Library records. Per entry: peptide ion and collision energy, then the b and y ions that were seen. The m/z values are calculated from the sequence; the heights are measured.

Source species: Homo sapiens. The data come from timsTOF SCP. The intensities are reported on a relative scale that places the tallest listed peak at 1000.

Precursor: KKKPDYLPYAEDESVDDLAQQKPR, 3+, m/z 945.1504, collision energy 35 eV
400.267	1000 y3
478.270	969 y8^2+
656.384	954 y5
727.421	908 y6
980.966	892 y17^2+
385.292	846 b3
485.790	831 b8^2+
997.473	662 b17^2+
832.912	600 b14^2+
1169.627	308 y10

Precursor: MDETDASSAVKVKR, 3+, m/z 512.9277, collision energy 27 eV
473.296	1000 y9^2+
394.261	872 y7^2+
402.282	814 y3
581.333	814 y11^2+
703.368	709 y13^2+
787.515	651 y7
645.854	604 y12^2+
530.377	593 y4
592.192	582 b5
376.117	546 b3
629.446	453 y5
700.483	442 y6
303.214	326 y2
945.584	233 y9
874.547	105 y8

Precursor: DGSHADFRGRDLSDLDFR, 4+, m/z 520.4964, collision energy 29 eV
322.187	1000 y2
752.357	859 y6
397.147	741 b4
886.380	612 b8
765.340	600 b14^2+
550.298	541 y4
665.325	541 y5
597.299	518 y10^2+
437.214	259 y3
583.211	259 b6

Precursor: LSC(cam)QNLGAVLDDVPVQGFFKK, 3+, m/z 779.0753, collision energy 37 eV
475.777	1000 y8^2+
582.824	664 y10^2+
603.255	641 b5
924.007	595 y17^2+
361.154	527 b3
626.366	504 y5
640.338	496 y11^2+
716.340	489 b6
950.546	481 y8
422.276	420 y3
746.414	359 y13^2+
781.932	359 y14^2+
1049.614	359 y9
696.880	344 y12^2+
1068.051	328 y19^2+
1279.668	229 y11
773.361	221 b7
810.443	198 y15^2+
844.398	191 b8
853.493	191 y7
489.213	183 b4
754.425	183 y6
525.311	176 y9^2+
943.467	92 b9
569.345	69 y4

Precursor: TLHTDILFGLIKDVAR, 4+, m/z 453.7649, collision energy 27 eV
453.246	1000 b4
509.806	935 y9^2+
345.224	803 y3
568.273	705 b5
436.272	688 y8^2+
681.357	524 b6
460.251	426 y4
588.346	361 y5
701.430	164 y6

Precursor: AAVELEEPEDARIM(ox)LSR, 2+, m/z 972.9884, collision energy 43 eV
484.277	1000 b5
375.235	973 y3
742.362	760 b7
862.493	547 y7
635.354	467 y5
371.193	453 b4
522.270	120 y4